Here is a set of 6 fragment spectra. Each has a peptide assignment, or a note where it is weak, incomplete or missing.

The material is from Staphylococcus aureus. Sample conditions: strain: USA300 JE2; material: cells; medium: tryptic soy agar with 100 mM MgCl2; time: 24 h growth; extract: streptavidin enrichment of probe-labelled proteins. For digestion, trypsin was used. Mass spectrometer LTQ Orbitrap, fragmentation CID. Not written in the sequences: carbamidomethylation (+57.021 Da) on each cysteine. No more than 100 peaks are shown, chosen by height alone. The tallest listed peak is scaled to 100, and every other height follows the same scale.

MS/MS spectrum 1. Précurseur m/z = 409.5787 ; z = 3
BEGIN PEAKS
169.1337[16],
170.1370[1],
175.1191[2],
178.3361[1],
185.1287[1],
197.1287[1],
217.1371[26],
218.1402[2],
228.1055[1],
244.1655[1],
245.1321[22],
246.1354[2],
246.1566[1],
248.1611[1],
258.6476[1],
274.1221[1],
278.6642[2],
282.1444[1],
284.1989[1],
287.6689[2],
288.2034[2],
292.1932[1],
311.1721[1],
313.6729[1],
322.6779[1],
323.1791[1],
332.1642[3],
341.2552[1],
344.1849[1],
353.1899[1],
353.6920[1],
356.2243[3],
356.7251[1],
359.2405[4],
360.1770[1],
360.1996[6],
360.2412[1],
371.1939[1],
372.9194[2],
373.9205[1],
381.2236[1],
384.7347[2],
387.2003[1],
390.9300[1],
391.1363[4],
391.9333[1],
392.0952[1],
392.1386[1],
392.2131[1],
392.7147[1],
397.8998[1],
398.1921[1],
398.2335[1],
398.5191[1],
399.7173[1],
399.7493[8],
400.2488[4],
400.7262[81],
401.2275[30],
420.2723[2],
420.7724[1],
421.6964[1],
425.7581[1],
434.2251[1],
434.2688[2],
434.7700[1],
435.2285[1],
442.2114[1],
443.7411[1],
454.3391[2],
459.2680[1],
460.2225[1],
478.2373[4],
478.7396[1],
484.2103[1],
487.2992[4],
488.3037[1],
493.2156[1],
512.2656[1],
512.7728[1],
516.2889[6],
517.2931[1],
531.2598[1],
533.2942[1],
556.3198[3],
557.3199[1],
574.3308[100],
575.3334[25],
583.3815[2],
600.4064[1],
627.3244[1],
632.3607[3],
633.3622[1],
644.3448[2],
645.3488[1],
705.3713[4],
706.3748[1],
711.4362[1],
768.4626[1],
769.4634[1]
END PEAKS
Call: KLVIEQGVNAR (prob. 90%)
Bonds covered: 8 of 10 | Measured neutral mass: 1225.714 Da | Residues the ladder does not order: K1-V3
Peaks accounted for:
175.1191  y1
246.1566  y2
360.1996  y3
459.2680  y4
516.2889  y5
258.6476  y5^2
644.3448  y6
322.6779  y6^2
387.2003  y7^2
443.7411  y8^2
341.2552  b3
454.3391  b4
583.3815  b5
292.1932  b5^2
711.4362  b6
356.2243  b6^2
768.4626  b7
384.7347  b7^2
434.2688  b8^2
627.3244  y6-NH3
435.2285  y8-NH3^2
425.7581  b8-NH3^2
323.1791  y6^2 iso1
356.7251  b6^2 iso1
434.7700  b8^2 iso1
517.2931  y5 iso1
645.3488  y6 iso1
769.4634  b7 iso1

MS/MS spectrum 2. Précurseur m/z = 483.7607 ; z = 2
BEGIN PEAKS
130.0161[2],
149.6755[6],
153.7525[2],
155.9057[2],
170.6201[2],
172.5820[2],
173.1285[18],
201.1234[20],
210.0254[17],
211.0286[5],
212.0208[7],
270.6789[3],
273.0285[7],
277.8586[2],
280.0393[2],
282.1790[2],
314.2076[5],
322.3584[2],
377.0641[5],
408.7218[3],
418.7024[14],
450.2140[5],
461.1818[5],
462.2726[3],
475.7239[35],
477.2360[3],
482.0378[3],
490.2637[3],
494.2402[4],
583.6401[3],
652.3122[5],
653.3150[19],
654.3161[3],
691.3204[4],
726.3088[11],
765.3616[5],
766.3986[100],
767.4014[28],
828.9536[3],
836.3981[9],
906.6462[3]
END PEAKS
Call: TVLVDYEK (prob. 50%)
Measured neutral mass: 965.507 Da
Peaks accounted for:
653.3150  y5
766.3986  y6
201.1234  b2
314.2076  b3
173.1285  a2
654.3161  y5 iso1
767.4014  y6 iso1

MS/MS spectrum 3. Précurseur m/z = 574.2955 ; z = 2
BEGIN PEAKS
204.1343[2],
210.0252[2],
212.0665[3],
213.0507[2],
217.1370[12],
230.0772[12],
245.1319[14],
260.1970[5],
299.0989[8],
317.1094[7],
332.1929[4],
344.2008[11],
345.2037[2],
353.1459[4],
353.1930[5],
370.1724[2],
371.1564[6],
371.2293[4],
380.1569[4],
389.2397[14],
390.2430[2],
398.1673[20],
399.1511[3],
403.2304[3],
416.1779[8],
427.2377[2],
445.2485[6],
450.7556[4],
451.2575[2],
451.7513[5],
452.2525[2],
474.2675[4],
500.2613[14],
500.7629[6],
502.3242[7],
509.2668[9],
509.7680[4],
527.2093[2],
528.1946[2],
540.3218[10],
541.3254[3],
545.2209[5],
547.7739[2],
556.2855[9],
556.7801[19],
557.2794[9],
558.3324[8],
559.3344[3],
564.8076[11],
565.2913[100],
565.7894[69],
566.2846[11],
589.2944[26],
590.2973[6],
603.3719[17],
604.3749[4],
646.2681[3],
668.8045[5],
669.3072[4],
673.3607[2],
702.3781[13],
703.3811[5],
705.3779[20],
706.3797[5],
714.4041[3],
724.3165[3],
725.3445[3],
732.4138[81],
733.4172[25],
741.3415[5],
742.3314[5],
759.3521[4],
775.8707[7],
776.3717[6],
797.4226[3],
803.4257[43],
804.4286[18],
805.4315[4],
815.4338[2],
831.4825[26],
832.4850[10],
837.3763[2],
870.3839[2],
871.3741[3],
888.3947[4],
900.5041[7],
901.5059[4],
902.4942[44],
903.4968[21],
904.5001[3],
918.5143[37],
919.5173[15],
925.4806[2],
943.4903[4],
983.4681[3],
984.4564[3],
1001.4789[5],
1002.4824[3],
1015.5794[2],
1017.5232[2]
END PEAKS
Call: DNSVETIELK (prob. 99%)
Bonds covered: 8 of 9 | Measured neutral mass: 1146.576 Da | Residues the ladder does not order: D1-N2
Peaks accounted for:
260.1970  y2
389.2397  y3
502.3242  y4
603.3719  y5
732.4138  y6
831.4825  y7
918.5143  y8
230.0772  b2
317.1094  b3
416.1779  b4
545.2209  b5
646.2681  b6
759.3521  b7
888.3947  b8
1001.4789  b9
371.2293  y3-H2O
714.4041  y6-H2O
900.5041  y8-H2O
450.7556  y8-H2O^2
212.0665  b2-H2O
213.0507  b2-NH3
299.0989  b3-H2O
398.1673  b4-H2O
399.1511  b4-NH3
527.2093  b5-H2O
528.1946  b5-NH3
741.3415  b7-H2O
742.3314  b7-NH3
870.3839  b8-H2O
871.3741  b8-NH3
983.4681  b9-H2O
984.4564  b9-NH3
565.2913  precursor-H2O^2
390.2430  y3 iso1
451.2575  y8-H2O^2 iso1
565.7894  precursor-H2O^2 iso1
604.3749  y5 iso1
733.4172  y6 iso1
832.4850  y7 iso1
901.5059  y8-H2O iso1
919.5173  y8 iso1
1002.4824  b9 iso1

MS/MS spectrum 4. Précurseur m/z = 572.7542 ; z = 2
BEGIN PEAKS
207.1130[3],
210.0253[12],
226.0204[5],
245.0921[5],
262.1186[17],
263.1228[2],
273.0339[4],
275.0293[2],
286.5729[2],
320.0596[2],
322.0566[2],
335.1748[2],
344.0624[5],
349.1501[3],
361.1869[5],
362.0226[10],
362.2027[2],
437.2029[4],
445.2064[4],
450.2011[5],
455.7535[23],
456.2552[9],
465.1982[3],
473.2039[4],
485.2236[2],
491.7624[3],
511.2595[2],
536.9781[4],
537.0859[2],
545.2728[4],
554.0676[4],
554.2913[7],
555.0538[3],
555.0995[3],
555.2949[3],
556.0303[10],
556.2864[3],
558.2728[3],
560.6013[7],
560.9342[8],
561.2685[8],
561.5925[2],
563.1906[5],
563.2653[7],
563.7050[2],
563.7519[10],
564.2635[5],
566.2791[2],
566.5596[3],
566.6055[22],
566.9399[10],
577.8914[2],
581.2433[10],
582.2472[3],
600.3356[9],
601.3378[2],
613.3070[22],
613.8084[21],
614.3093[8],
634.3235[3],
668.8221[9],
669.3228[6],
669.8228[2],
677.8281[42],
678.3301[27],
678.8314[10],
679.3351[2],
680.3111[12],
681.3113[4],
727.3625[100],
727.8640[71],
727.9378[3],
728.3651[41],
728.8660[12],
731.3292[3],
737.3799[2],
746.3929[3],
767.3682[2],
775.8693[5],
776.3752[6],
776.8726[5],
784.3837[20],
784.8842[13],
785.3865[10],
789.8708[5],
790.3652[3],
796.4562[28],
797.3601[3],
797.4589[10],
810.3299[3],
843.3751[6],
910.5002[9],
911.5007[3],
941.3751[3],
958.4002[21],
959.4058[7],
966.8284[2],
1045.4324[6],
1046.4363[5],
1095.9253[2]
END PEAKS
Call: VSDYVMDMGK (prob. 90%)
Bonds covered: 8 of 9 | Measured neutral mass: 1143.494 Da | Residues the ladder does not order: G9-K10
Peaks accounted for:
335.1748  y3
450.2011  y4
581.2433  y5
680.3111  y6
843.3751  y7
958.4002  y8
1045.4324  y9
465.1982  b4
810.3299  b7
941.3751  b8
437.2029  a4
563.7519  precursor-H2O^2
582.2472  y5 iso1
681.3113  y6 iso1
959.4058  y8 iso1
1046.4363  y9 iso1

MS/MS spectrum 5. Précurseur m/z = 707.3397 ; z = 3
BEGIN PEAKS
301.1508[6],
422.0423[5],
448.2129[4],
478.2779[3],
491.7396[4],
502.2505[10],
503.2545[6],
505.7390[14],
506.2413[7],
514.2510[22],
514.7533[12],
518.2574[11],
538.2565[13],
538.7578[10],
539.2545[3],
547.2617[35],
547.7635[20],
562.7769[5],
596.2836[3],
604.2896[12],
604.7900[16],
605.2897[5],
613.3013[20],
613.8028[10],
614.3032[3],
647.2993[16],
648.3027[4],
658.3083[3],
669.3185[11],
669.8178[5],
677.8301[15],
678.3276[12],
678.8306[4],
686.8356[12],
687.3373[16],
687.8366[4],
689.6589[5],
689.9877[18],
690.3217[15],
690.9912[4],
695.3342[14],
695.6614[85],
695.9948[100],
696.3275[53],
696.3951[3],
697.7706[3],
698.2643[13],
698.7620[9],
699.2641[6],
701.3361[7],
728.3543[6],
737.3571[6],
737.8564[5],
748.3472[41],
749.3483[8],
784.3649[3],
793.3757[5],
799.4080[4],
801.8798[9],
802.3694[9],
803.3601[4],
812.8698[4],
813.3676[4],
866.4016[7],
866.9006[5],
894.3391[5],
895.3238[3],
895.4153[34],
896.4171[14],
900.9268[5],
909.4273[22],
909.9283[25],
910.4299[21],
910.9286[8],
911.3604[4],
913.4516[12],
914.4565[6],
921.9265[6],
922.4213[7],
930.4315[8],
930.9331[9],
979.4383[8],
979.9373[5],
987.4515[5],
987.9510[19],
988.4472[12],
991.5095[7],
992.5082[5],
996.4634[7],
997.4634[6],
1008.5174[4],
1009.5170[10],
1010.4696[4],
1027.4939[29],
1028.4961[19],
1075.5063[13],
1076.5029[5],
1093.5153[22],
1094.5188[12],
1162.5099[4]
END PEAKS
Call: IGVHASSFNNPTFTEEQNK (prob. 99%)
Bonds covered: 12 of 18 | Measured neutral mass: 2118.997 Da | Residues the ladder does not order: I1-A5, S6-F8
Peaks accounted for:
518.2574  y4
647.2993  y5
748.3472  y6
895.4153  y7
448.2129  y7^2
996.4634  y8
1093.5153  y9
547.2617  y9^2
478.2779  b5
799.4080  b8
913.4516  b9
1027.4939  b10
514.2510  b10^2
562.7769  b11^2
613.3013  b12^2
686.8356  b13^2
737.3571  b14^2
801.8798  b15^2
866.4016  b16^2
930.4315  b17^2
987.4515  b18^2
979.4383  y8-NH3
1075.5063  y9-H2O
538.2565  y9-H2O^2
812.8698  y14-H2O^2
1010.4696  b10-NH3
505.7390  b10-NH3^2
604.7900  b12-NH3^2
677.8301  b13-H2O^2
728.3543  b14-H2O^2
921.9265  b17-NH3^2
701.3361  precursor-H2O^3
506.2413  b10-NH3^2 iso1
514.7533  b10^2 iso1
538.7578  y9-H2O^2 iso1
539.2545  y9-H2O^2 iso2
547.7635  y9^2 iso1
605.2897  b12-NH3^2 iso1
613.8028  b12^2 iso1
614.3032  b12^2 iso2
648.3027  y5 iso1
678.3276  b13-H2O^2 iso1
678.8306  b13-H2O^2 iso2
687.3373  b13^2 iso1
687.8366  b13^2 iso2
737.8564  b14^2 iso1
749.3483  y6 iso1
813.3676  y14-H2O^2 iso1
866.9006  b16^2 iso1
896.4171  y7 iso1
914.4565  b9 iso1
922.4213  b17-NH3^2 iso1
930.9331  b17^2 iso1
997.4634  y8 iso1
1028.4961  b10 iso1
1076.5029  y9-H2O iso1
1094.5188  y9 iso1

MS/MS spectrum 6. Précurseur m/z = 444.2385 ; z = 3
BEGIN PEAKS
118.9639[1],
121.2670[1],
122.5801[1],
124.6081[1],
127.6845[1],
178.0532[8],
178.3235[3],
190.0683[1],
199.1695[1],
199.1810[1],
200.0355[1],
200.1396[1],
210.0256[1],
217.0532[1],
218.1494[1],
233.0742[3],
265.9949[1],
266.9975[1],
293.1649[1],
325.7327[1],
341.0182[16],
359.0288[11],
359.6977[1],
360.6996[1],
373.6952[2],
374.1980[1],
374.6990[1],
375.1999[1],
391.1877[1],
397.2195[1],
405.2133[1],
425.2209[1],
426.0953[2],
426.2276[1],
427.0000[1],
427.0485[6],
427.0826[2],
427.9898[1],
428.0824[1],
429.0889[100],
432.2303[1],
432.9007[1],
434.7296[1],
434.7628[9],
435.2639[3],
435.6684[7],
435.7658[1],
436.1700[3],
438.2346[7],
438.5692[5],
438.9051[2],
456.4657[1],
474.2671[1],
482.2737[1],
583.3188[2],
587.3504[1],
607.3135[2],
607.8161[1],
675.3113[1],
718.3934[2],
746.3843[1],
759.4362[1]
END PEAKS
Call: VKDLEYTNHLV (prob. 90%)
Bonds covered: 4 of 10 | Measured neutral mass: 1329.694 Da | Residues the ladder does not order: V1-E5, N8-L10
Peaks accounted for:
482.2737  y4
583.3188  y5
746.3843  y6
373.6952  y6^2
293.1649  b5^2
425.2209  b7^2
607.3135  b10^2
438.2346  precursor-H2O^3
374.1980  y6^2 iso1
438.5692  precursor-H2O^3 iso1
438.9051  precursor-H2O^3 iso2
607.8161  b10^2 iso1